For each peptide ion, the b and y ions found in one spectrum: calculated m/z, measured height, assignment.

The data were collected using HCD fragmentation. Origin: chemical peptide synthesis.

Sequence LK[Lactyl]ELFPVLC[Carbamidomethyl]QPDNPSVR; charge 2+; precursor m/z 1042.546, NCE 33
-----
175.119 27% y1
314.207 54% b2
443.250 100% b3
458.272 23% y4
556.334 17% b4
572.315 42% y5
784.395 34% y7
813.913 8% b13++
912.453 16% y8
-----

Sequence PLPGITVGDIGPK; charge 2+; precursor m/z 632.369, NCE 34
-----
147.113 10% y1
211.144 26% b2
244.166 38% y2
301.187 20% y3
308.197 1% b3
365.218 3% b4
414.271 40% y4
450.263 6% y9++
478.302 2% b5
527.301 70% y11++
529.298 5% y5
583.843 4% y12++
586.320 39% y6
685.388 31% y7
786.436 86% y8
899.520 21% y9
956.541 62% y10
1053.594 100% y11
1166.678 2% y12
-----

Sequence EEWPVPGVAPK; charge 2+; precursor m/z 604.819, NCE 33
-----
147.113 17% y1
236.150 1% y5++
244.166 19% y2
259.092 23% b2
284.676 4% y6++
315.203 13% y3
382.737 4% y8++
414.271 1% y4
445.172 4% b3
471.293 3% y5
475.777 3% y9++
542.225 2% b4
568.345 100% y6
667.414 9% y7
764.466 72% y8
950.546 8% y9
965.473 69% b9
1062.526 26% b10
-----

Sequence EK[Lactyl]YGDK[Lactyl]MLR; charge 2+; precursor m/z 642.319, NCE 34
-----
175.119 14% y1
288.203 8% y2
330.166 12% b2
367.697 1% y5++
396.208 1% y6++
419.243 9% y3
477.739 5% y7++
493.229 2% b3
577.797 1% y8++
619.360 26% y4
734.387 11% y5
791.408 69% y6
954.471 100% y7
1154.587 1% y8
-----

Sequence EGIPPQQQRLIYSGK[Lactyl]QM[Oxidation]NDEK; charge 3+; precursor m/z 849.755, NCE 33
-----
147.113 52% y1
187.071 16% b2
276.155 30% y2
300.155 100% b3
397.208 22% b4
494.261 31% b5
505.225 14% y4
-----

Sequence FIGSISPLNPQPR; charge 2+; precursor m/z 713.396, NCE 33
-----
175.119 11% y1
261.160 26% b2
272.172 9% y2
318.181 11% b3
400.230 2% y3
405.213 8% b4
411.235 6% y7++
454.751 4% y8++
497.283 28% y4
583.320 2% y11++
605.329 1% b6
611.326 12% y5
724.410 5% y6
821.463 75% y7
908.495 100% y8
1021.579 25% y9
1108.611 12% y10
1165.632 94% y11
1251.673 2% b12
1278.716 2% y12
-----

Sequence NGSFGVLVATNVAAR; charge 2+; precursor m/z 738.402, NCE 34
-----
172.072 13% b2
175.119 10% y1
246.156 3% y2
259.104 11% b3
317.193 4% y3
416.262 3% y4
463.194 3% b5
530.305 6% y5
562.262 3% b6
631.352 22% y6
675.346 2% b7
702.389 58% y7
801.458 65% y8
914.542 100% y9
1013.610 19% y10
1060.542 1% b11
1070.632 55% y11
1217.700 22% y12
1304.732 3% y13
-----